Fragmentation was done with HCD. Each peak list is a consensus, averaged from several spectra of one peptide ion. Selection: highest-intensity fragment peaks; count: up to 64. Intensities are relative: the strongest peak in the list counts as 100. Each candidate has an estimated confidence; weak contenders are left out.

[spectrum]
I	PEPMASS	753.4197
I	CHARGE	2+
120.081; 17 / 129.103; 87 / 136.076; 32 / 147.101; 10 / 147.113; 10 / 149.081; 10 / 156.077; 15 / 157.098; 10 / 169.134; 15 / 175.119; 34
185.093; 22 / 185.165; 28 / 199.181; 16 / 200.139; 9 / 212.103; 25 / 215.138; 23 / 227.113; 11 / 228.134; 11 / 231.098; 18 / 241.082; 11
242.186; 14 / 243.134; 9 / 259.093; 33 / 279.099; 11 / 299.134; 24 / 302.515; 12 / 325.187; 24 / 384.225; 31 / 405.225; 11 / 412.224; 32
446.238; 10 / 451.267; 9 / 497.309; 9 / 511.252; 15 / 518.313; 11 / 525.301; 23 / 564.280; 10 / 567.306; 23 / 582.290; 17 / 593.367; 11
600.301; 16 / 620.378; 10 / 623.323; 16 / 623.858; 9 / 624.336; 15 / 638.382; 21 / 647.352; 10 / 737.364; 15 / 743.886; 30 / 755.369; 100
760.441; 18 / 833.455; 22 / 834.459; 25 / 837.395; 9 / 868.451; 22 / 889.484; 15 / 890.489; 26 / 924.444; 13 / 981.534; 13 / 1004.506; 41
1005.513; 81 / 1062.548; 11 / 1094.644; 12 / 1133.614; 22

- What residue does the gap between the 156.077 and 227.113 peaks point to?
  The spacing of 71.036 matches alanine (A), whose residue mass is 71.037.

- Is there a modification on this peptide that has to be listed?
  Negative.

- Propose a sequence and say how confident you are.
  SPNILLIPGTSSVAH
Est. probability: 0.99
Close rivals: -

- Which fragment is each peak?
  755.369 = y8; 412.224 = b4; 384.225 = a4; 325.187 = PNI internal; 299.134 = b3; 525.301 = b5; 868.451 = y9; 185.093 = b2; 638.382 = b6; 156.077 = y1; 737.364 = y8-H2O; 981.534 = y10; 227.113 = y2; 620.378 = b6-H2O; 157.098 = a2; 497.309 = a5

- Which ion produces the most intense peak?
  Peak m/z 755.369 -> y8: the last 8 residues (PGTSSVAH), charge 1+.

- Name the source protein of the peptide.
  Pyridoxine 4-dehydrogenase (pdxI, P25906), residues 246 to 260.